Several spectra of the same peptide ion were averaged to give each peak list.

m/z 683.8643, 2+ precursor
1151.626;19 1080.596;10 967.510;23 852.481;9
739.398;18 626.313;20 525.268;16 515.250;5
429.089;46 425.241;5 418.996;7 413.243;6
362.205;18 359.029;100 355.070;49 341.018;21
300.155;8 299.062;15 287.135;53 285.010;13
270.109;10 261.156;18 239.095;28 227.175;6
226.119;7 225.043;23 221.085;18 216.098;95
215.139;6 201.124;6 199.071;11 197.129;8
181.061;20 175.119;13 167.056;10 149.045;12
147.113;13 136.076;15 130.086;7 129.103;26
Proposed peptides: {"SQALDILTYTNK": 0.99}
Elemental formula: C60H99N15O21 | Calculated monoisotopic mass: 1365.7140 Da | Backbone bonds with an ion: 10 of 11 | Order not fixed by the main ion series: S1-Q2
Assignments: 216.10 b2+ | 287.14 b3+ | 129.10 y1-H2O+ | 967.51 y8+ | 626.31 y5+ | 1151.63 y10+ | 362.21 y3+ | 261.16 y2+ | 739.40 y6+ | 525.27 y4+ | 136.08 immonium Y | 147.11 y1+ | 199.07 b2-NH3+ | 1080.60 y9+ | 270.11 b3-NH3+ | 852.48 y7+ | 300.16 int ALD | 197.13 int LT-H2O | 130.09 y1-NH3+ | 215.14 int LT | 227.18 int IL | 413.24 int ALDI | 515.25 b5+

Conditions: The sample comes from Escherichia coli. Ion dissociation was performed by HCD.